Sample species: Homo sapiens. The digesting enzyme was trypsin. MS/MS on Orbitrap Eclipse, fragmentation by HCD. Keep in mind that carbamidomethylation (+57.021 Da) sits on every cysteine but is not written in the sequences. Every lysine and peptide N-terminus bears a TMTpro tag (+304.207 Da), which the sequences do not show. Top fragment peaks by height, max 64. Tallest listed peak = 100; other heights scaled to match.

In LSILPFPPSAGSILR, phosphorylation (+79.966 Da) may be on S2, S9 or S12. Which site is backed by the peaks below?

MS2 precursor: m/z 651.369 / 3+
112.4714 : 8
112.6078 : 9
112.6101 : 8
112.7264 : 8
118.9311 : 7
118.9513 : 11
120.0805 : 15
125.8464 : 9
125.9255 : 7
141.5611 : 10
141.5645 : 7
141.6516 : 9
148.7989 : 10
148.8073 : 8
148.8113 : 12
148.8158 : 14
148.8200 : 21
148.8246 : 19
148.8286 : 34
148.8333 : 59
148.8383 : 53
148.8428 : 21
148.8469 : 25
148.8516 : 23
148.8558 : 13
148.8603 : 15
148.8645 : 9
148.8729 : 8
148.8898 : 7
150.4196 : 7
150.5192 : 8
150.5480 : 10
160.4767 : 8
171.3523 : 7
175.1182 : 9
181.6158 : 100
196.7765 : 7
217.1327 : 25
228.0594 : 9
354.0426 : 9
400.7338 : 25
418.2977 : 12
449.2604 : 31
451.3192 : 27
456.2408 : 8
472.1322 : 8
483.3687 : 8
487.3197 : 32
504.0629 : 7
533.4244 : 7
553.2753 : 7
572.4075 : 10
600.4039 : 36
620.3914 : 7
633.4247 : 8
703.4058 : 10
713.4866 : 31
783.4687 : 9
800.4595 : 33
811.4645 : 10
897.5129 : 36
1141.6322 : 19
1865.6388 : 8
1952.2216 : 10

y9++ at 449.2604, y8 at 800.4595 and y9 at 897.5129 can be explained by S2 but not by S9. It is S2, and not S12, that fits y9++ at 449.2604, y8 at 800.4595 and y9 at 897.5129. The site is S2, and the peptide is written LS(ph)ILPFPPSAGSILR.

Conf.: confident
Peak labels:
b3-H3PO4	600.4039
y9	897.5129
y8	800.4595
b2-H3PO4	487.3197
b4-H3PO4	713.4866
y9++	449.2604
y8++	400.7338
y11	1141.6322
imm. F	120.0805
b1	418.2977
y7	703.4058
b4	811.4645
a4	783.4687
y1	175.1182